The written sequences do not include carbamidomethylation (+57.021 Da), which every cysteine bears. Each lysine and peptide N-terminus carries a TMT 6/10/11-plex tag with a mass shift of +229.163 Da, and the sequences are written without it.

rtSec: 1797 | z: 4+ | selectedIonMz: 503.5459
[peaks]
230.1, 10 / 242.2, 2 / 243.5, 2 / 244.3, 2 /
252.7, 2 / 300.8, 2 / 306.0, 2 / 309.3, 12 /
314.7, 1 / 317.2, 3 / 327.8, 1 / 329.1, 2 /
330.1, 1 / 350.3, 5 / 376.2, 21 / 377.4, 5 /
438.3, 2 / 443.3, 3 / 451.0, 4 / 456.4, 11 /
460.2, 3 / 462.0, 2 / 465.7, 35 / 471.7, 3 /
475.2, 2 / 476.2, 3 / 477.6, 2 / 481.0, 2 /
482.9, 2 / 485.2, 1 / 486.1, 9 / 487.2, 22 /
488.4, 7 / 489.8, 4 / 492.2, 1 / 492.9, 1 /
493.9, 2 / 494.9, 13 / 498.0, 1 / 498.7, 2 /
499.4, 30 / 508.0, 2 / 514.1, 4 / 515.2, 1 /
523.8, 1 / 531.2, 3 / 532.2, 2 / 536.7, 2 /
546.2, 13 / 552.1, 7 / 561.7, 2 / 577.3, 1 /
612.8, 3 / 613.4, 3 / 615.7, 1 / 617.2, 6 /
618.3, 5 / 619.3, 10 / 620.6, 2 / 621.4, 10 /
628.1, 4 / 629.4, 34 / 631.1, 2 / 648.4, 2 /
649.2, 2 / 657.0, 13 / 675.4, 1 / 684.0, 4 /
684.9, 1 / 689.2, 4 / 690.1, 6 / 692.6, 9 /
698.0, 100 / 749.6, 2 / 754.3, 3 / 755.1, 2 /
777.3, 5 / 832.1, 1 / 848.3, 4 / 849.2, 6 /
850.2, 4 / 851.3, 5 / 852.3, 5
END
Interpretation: VNANAAARPYHIQK, confident, 99%
Mods: only the fixed ones; Chemical formula: C84[13C]8H149N25[15N]2O23; Precursor error: +0.8 ppm; Matched intensity: 53%; Backbone bonds with an ion: 7 of 13; Species: Mus musculus; Neutral mass: 2010.154 Da
Ion assignments: y(3)^2 309.3; y(1) 376.2; y(1) M+1 377.4; b(2) 443.3; b(11)^3 465.7; a(3) or y(2)-H2O 486.1; y(2)-NH3 487.2; b(13)^3 546.2; y(8)^2 621.4; b(10)^2 629.4; y(9)^2 657.0; y(10)^2 692.6; b(11)^2 698.0

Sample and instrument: Source organism: Mus musculus. Proteins were proteolysed with trypsin. Fragmentation | CID. Fragment m/z values are accurate only to about 0.5.